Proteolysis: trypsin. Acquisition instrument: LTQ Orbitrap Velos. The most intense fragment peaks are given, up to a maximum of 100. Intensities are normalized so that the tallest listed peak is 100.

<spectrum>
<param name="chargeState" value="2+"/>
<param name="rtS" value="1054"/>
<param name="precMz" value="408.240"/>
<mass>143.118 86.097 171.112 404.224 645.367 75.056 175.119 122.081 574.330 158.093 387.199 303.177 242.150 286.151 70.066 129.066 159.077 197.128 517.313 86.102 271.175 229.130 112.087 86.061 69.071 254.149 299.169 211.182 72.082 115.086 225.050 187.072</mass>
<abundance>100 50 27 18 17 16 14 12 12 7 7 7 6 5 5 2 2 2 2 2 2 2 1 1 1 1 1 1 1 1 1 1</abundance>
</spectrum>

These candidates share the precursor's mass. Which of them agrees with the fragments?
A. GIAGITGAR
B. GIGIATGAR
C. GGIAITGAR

Option: A; peptide: GIAGITGAR.

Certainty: 0.99
Explained peaks:
immonium L/I	86.097
immonium R-NH3	112.087
int(AG)	129.066
a2	143.118
y1-NH3	158.093
int(TG)	159.077
b2	171.112
y1	175.119
y2-NH3	229.130
b3	242.150
a4	271.175
y3-NH3	286.151
b4	299.169
y3	303.177
y4-NH3	387.199
y4	404.224
y5	517.313
y6	574.330
y7	645.367